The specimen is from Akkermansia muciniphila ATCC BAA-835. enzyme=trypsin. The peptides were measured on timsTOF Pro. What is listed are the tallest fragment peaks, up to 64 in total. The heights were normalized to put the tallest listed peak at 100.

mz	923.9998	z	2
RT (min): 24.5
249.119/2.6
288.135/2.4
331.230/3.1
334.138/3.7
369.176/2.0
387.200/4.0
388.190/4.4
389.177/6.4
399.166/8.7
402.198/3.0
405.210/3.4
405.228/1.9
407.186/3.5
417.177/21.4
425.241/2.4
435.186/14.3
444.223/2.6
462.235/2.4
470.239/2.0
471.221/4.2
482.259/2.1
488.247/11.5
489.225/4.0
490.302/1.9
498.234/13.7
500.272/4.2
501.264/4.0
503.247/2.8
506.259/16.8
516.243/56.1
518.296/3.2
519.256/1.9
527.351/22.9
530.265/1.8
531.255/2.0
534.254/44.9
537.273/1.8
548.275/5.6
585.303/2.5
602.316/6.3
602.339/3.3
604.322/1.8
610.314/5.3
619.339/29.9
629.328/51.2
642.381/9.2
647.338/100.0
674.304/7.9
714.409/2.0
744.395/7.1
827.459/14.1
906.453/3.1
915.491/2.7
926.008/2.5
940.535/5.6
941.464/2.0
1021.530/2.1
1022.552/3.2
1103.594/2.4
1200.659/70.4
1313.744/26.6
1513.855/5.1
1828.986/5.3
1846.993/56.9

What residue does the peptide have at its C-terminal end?
Lysine (K)

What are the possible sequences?
EGFTVLPYINADPVLAK [confident]

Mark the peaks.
{"647.338": "b6", "1200.659": "y11", "1846.993": "p", "516.243": "b5-H2O", "629.328": "b6-H2O", "534.254": "b5", "619.339": "a6", "1313.744": "y12", "527.351": "y5", "417.177": "b4-H2O", "506.259": "a5", "435.186": "b4", "827.459": "y8", "488.247": "internal PYIN", "642.381": "y6", "744.395": "b7", "940.535": "y9", "1513.855": "y14", "334.138": "b3", "405.210": "internal GFTV", "331.230": "y3", "915.491": "p-NH3^2", "462.235": "internal YINA", "425.241": "internal DPVL", "405.228": "y8-H2O^2"}

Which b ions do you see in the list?
b3, b4, b5, b6 and b7.

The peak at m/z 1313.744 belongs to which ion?
The signal at m/z 1313.744 is annotated y12: the last 12 residues (LPYINADPVLAK), charge 1+.

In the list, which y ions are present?
y3, y5, y6, y8, y9, y11, y12 and y14.